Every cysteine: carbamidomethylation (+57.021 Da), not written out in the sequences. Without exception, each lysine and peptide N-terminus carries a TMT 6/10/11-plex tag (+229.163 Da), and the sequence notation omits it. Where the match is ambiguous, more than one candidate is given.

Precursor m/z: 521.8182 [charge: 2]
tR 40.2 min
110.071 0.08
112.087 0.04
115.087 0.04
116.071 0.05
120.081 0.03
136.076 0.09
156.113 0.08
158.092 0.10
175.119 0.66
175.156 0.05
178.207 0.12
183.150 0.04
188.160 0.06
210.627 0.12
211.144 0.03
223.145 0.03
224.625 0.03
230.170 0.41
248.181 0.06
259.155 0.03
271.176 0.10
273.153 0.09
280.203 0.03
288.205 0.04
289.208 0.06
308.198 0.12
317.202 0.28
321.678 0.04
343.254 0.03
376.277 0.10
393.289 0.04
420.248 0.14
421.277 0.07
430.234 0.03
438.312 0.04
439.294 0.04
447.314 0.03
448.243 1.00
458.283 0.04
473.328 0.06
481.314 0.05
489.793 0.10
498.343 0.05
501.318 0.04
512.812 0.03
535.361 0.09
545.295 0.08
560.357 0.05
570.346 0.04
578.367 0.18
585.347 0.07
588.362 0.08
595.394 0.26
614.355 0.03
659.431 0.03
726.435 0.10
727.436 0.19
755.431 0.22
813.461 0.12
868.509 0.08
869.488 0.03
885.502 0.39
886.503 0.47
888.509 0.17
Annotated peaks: 175.119 y(1) +R, 288.205 y(2) +L, 498.343 y(4) +PI, 595.394 y(5) +P, 726.435 y(6) +M, 317.202 b(1) +S, 448.243 b(2) +M, 545.295 b(3) +P, 755.431 b(5) +PI, 868.509 b(6) +L, 158.092 y(1)-NH3, 271.176 y(2)-NH3, 481.314 y(4)-NH3, 578.367 y(5)-NH3, 430.234 b(2)-H2O, 289.208 a(1), 420.248 a(2), 727.436 a(5), 512.812 precursor-H2O++, 183.150 internal-PI-CO, 211.144 internal-PI, 308.198 internal-PPI, 112.087 R-NH3 immonium, 230.170 tag ion
Assignment: SMPPILR
Estimated probability: 0.95
Chemical formula: C44[13C]4H84N11[15N]O11S; Mass error: +1.0 ppm; Intensity explained: 57%; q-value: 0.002; Observed mass: 1041.622 Da; Specificity: one end was not made by the enzyme

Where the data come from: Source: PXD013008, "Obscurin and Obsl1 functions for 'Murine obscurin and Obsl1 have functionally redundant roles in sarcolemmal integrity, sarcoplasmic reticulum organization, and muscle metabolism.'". Sample origin: Mus musculus. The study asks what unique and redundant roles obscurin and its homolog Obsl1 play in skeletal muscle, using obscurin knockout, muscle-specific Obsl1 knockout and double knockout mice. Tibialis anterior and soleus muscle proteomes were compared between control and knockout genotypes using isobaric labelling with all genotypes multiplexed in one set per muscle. Recorded for this sample: run type: fraction series; material: soleus muscle. Proteolysis was carried out with trypsin. The instrument was LTQ Orbitrap Elite, and the fragmentation method was HCD.